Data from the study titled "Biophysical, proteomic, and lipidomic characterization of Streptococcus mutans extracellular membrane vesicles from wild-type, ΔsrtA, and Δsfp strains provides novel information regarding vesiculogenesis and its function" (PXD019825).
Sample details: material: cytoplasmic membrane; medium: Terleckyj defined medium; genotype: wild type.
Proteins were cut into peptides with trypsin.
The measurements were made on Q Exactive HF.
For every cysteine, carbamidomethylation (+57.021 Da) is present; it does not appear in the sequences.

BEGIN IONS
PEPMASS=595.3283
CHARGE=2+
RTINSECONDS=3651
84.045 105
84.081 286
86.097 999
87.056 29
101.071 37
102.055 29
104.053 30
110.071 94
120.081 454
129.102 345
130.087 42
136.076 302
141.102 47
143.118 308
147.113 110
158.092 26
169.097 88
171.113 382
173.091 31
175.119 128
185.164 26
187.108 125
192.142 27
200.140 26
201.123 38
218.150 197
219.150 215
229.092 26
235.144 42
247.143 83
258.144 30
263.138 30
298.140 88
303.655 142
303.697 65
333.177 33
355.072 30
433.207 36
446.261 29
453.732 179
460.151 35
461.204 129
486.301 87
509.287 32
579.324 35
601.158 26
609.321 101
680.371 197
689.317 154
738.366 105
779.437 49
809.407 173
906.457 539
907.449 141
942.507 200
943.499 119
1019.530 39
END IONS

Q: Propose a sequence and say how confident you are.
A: {"AVIPAEYLDAK": 0.99}

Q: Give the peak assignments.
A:
84.045: imm. E-H2O
84.081: imm. K-NH3
86.097: imm. L/I
102.055: imm. E
129.102: y1-H2O
130.087: y1-NH3
136.076: imm. Y
141.102: int. PA-CO
143.118: a2
147.113: y1
169.097: int. PA
171.113: b2
200.140: y2-H2O
201.123: y2-NH3
218.150: y2
298.140: int. PAE
333.177: y3
446.261: y4
453.732: y8(2+)
461.204: int. PAEY
609.321: y5
689.317: int. PAEYLD
738.366: y6
809.407: y7
906.457: y8

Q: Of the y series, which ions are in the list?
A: y1, y2, y3, y4, y5, y6, y7 and y8.